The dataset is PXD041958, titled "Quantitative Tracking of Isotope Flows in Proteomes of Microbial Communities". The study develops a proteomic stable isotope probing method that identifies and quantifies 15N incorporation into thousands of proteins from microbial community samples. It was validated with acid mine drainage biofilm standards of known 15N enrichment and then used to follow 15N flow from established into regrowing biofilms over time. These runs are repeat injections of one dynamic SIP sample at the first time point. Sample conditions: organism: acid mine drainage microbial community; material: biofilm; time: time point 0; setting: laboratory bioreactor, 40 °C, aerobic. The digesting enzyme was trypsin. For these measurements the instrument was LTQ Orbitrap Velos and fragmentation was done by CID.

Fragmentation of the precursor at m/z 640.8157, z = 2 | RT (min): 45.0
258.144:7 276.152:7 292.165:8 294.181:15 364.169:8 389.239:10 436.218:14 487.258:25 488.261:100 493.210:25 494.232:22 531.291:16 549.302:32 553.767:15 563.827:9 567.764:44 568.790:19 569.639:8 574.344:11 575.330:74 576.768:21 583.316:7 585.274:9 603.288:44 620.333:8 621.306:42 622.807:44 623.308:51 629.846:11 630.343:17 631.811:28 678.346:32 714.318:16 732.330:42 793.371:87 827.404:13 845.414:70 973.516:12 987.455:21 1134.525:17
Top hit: SGYKLEN(+0.98)GHFK
Conf.: 99%
Other contenders: n/a
Modifications: deamidation on N7; Formula: C58H85N15O18; Bond coverage: 8 of 10; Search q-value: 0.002; Observed mass: 1279.617 Da
Fragment ions:
ion	m/z
internal-YK	292.165
y2	294.181
b4	436.218
y8 2+	487.258
y4	488.261
b9 2+	494.232
b5-H2O	531.291
b5	549.302
b10 2+	567.764
y9 2+	568.790
y5	603.288
parent-H2O 2+	631.811
b6	678.346
y6-H2O	714.318
y6	732.330
b7	793.371
y7-H2O	827.404
y7	845.414
y8	973.516
b9	987.455
b10	1134.525